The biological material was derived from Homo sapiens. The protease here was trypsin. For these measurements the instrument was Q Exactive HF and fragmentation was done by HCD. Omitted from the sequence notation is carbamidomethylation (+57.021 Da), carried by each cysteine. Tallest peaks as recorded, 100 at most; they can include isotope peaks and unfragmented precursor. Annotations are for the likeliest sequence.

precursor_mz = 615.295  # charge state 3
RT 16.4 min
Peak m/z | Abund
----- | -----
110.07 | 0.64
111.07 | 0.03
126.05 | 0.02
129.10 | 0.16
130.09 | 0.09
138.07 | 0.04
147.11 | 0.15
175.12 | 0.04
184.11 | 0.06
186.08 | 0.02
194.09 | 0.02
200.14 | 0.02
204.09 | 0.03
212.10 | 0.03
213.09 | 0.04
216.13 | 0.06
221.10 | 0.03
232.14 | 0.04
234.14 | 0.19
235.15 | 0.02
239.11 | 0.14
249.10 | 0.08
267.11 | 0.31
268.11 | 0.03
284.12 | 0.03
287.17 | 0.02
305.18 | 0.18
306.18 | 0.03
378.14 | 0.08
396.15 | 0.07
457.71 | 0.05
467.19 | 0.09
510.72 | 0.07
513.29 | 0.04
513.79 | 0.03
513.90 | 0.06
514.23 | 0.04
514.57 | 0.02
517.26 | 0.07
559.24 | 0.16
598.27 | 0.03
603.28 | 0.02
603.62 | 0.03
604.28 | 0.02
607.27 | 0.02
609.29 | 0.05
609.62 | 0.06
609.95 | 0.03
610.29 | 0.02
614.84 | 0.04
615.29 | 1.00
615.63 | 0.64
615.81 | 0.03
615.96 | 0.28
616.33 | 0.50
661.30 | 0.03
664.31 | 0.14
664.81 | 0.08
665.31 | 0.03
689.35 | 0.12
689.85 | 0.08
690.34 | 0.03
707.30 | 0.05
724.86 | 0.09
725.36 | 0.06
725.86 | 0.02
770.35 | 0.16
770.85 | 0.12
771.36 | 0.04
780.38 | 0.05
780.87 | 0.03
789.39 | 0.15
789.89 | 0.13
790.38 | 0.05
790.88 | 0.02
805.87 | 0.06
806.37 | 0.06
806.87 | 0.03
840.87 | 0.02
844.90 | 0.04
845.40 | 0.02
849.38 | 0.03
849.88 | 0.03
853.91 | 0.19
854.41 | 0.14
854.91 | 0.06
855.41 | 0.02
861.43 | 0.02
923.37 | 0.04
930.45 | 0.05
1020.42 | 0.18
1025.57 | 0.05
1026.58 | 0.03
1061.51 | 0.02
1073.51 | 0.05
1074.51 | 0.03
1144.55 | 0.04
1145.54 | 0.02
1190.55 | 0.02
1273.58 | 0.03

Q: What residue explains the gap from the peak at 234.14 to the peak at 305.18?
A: The two peaks differ by 71.04; this matches alanine (A), residue mass 71.04.

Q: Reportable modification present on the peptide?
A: Yes, this peptide carries deamidation on N14.

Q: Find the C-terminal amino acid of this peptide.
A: Lysine, K.

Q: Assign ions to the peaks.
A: 147.11 [y1 +K], 234.14 [y2 +S], 305.18 [y3 +A], 517.26 [y5 +PN(deam)], 930.45 [y9], 689.35 [y13++], 724.86 [y14++ +A], 789.39 [y15++ +E], 853.91 [y16++ +E], 267.11 [b2 +HE], 396.15 [b3 +E], 467.19 [b4 +A], 457.71 [b8++], 664.31 [b12++], 770.35 [b14++ +PN(deam)], 805.87 [b15++ +A], 849.38 [b16++ +S], 129.10 [y1-H2O], 130.09 [y1-NH3], 216.13 [y2-H2O], 287.17 [y3-H2O], 780.38 [y15-H2O++], 780.87 [y15-NH3++], 844.90 [y16-H2O++], 249.10 [b2-H2O], 378.14 [b3-H2O], 840.87 [b16-NH3++], 239.11 [a2], 609.29 [parent-H2O+++], 184.11 [int NP-CO], 212.10 [int NP], 213.09 [int PN(deam)], 284.12 [int PN(deam)A], 110.07 [Imm-H], 111.07 [Imm-H iso1], 235.15 [y2 iso1], 268.11 [b2 iso1], 306.18 [y3 iso1], 609.62 [parent-H2O+++ iso1], 664.81 [b12++ iso1], 665.31 [b12++ iso2], 689.85 [y13++ iso1], 690.34 [y13++ iso2], 725.36 [y14++ iso1], 725.86 [y14++ iso2], 770.85 [b14++ iso1], 771.36 [b14++ iso2], 789.89 [y15++ iso1], 790.38 [y15++ iso2], 806.37 [b15++ iso1], 806.87 [b15++ iso2], 845.40 [y16-H2O++ iso1], 849.88 [b16++ iso1], 854.41 [y16++ iso1], 854.91 [y16++ iso2], 855.41 [y16++ iso3]

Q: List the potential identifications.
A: HEEAPGHRPTTNPN(deam)ASK, probability 99%

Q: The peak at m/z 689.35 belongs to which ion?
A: At m/z 689.35 the ion is y13++, which denotes the last 13 residues (PGHRPTTNPNASK), charge 2+.

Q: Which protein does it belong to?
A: Cysteine and glycine-rich protein 1 (CSRP1, P21291), residues 92 to 108.

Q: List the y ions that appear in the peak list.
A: y1, y2, y3, y5, y9, y13, y14, y15 and y16.